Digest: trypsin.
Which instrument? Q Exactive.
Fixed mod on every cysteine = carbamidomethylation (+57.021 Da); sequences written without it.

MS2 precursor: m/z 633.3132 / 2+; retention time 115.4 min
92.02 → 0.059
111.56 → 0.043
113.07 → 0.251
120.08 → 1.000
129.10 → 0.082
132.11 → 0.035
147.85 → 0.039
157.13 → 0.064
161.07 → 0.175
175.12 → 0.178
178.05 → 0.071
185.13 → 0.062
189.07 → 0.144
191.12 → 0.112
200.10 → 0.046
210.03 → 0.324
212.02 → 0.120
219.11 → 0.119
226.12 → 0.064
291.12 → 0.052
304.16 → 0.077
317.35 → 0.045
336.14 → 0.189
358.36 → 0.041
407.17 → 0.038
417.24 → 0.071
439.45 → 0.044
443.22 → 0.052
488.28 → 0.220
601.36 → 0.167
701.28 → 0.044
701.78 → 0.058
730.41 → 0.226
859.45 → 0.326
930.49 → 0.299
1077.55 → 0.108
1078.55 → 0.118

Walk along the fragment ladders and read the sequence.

With a charge of 2+, the precursor at m/z 633.3132 amounts to 1264.612 Da as a neutral molecule.

We read the y series from the C-terminus, starting from water plus a proton (19.018):
y1 175.12: +156.10 = R
y2 304.16: +129.04 = E
y3 417.24: +113.08 = L/I
y4 488.28: +71.04 = A
y5 601.36: +113.08 = L/I
y6 730.41: +129.05 = E
y7 859.45: +129.04 = E
y8 930.49: +71.04 = A
y9 1077.55: +147.06 = F
Last y -> MH+ (whole peptide): 188.07 = tentatively G + M, or S + T, order unknown

Start at 1.007 (a proton) and follow the b series from the N-terminus:
b2 189.07: +188.06 = tentatively G + M, or S + T, order unknown
b3 336.14: +147.07 = F
b4 407.17: +71.03 = A

Result: [188.06]FAEELALER, incomplete where a mass is shown. L = Leu or Ile.

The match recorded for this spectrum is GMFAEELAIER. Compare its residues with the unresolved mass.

GM accounts for the 188.06 gap (calc. 188.062).
The whole peptide comes to 1264.612 Da, against 1264.612 measured.

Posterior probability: 0.99
Peak annotations:
imm(F): 120.08
internal-LA-CO: 157.13
a(2): 161.07
y(1): 175.12
internal-LA: 185.13
b(2): 189.07
internal-FA-CO: 191.12
internal-FA: 219.11
y(2): 304.16
b(3): 336.14
b(4): 407.17
y(3): 417.24
y(4): 488.28
y(5): 601.36
y(6): 730.41
y(7): 859.45
y(8): 930.49
y(9): 1077.55
y(9) M+1: 1078.55